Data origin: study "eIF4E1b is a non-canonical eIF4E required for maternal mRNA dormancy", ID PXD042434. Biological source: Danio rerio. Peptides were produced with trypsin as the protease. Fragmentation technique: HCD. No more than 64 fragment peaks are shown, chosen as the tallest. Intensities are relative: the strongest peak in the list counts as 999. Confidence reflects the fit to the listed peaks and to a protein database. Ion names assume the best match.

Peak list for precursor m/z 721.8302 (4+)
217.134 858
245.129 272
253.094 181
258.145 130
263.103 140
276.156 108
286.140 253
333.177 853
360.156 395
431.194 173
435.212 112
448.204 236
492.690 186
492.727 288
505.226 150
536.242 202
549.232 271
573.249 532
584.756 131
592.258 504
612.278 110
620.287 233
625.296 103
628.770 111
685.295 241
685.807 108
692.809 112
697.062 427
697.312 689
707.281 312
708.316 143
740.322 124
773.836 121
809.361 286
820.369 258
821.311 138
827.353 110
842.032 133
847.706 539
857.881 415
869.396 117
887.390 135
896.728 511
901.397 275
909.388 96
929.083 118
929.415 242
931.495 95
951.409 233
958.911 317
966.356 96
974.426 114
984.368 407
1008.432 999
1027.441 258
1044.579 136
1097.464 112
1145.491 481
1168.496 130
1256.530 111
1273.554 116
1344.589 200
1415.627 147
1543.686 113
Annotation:
276.156	y2
333.177	y3
448.204	y4
505.226	y5
592.258	y6
707.281	y7
820.369	y8
951.409	y9
1008.432	y10
1145.491	y11
573.249	y11²⁺
1273.554	y12
1344.589	y13
1415.627	y14
708.316	y14²⁺
773.836	y15²⁺
809.361	y16²⁺
857.881	y17²⁺
901.397	y18²⁺
958.911	y19²⁺
1027.441	y20²⁺
685.295	y20³⁺
847.706	y25³⁺
896.728	y26³⁺
929.083	y27³⁺
697.062	y27⁴⁺
258.145	y2-H2O
1256.530	y12-NH3
628.770	y12-NH3²⁺
625.296	b12-H2O²⁺
217.134	int PF-CO
245.129	int PF
253.094	int HD
263.103	int FD
360.156	int PFD
431.194	int PFDA
697.312	y27⁴⁺ 13C
929.415	y27³⁺ 13C
Peptide: VPFDASTLHDSPAMAAQHGMIDSGN(+0.98)GEK
Est. probability: 99%
Mods: deamidation on N25; Monoisotopic mass: 2883.2804 Da; Matched intensity: 75%; Cleavages seen: 22 of 27; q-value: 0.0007; Protein match: Gelsolin (gsna, A0A8M9P366); Measured neutral mass: 2883.292 Da; Order not shown by the fragments: D4-L8, E27-K28